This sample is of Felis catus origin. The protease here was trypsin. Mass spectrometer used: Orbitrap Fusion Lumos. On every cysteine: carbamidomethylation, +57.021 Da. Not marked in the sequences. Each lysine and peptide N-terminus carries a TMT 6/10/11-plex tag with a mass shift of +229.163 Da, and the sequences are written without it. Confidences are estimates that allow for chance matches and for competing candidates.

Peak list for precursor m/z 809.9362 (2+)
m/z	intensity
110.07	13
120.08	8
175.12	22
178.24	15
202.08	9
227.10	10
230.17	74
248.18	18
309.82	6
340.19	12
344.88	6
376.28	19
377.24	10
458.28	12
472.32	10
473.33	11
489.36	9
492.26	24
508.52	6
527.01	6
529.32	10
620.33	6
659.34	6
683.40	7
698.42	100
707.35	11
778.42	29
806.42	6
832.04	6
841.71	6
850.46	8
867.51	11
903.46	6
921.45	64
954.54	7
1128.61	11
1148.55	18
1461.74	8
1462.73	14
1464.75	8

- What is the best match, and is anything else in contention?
  #1 FDQSVDPEIIAR [0.99]

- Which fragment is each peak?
  175.12,y1
472.32,y4
698.42,y6
377.24,b1
492.26,b2
620.33,b3
707.35,b4
806.42,b5
921.45,b6
227.10,PE internal
340.19,PEI internal
120.08,imm. F
230.17,cleaved tag

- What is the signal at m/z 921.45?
  The signal at m/z 921.45 is annotated b6: the first 6 residues (FDQSVD), charge 1+.

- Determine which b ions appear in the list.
  b1, b2, b3, b4, b5 and b6.

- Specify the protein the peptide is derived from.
  AAA+ ATPase domain-containing protein (YME1L1, A0ABI7YY45), residues 467 to 478.

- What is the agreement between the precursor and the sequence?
  The expected m/z is 809.9355, making the error +0.8 ppm.